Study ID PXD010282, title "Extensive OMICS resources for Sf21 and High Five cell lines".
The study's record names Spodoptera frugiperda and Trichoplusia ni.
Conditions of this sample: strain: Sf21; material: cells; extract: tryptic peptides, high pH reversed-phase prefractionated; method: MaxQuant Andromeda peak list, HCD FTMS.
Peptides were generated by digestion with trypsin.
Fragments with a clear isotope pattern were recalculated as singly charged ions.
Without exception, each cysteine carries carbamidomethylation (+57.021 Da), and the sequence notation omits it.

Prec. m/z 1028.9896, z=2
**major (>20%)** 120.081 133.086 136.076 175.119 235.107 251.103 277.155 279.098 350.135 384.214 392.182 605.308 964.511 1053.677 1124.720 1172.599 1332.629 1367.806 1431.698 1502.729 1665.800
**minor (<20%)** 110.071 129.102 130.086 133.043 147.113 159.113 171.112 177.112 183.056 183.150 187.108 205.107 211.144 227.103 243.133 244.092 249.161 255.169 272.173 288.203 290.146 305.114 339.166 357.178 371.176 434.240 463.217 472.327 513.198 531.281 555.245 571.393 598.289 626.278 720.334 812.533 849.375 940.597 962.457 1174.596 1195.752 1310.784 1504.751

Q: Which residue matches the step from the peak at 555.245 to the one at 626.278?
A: For a gap of 71.033, the match is alanine (A), with residue mass 71.037.

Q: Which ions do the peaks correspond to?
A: y11 at 1332.629, y10 at 1172.599, b2 at 279.098, y1 at 175.119, b3 at 392.182, y5 at 605.308, a2 at 251.103, y12 at 1431.698, immonium Y at 136.076, y13 at 1502.729, internal-YA at 235.107, internal-YI at 277.155, y14 at 1665.800, y6 at 720.334, b5 at 626.278, internal-YI-28 at 249.161, y7 at 849.375, b4 at 555.245, a5 at 598.289, internal-PL at 211.144, internal-LE at 243.133, y8 at 962.457, internal-PL-28 at 183.150, immonium C(cam) at 133.043, y2 at 290.146, internal-AV at 171.112, internal-CPL at 371.176

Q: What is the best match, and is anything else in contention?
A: DYIYAVCPLLEDALMDR (0.99)

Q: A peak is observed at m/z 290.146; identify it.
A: mz=290.146; ion=y2; description=the last 2 residues (DR), charge 1+

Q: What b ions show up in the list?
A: b2, b3, b4 and b5.

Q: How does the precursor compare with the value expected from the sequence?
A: The deviation from the calculated m/z of 1028.9896 is 0.0 ppm.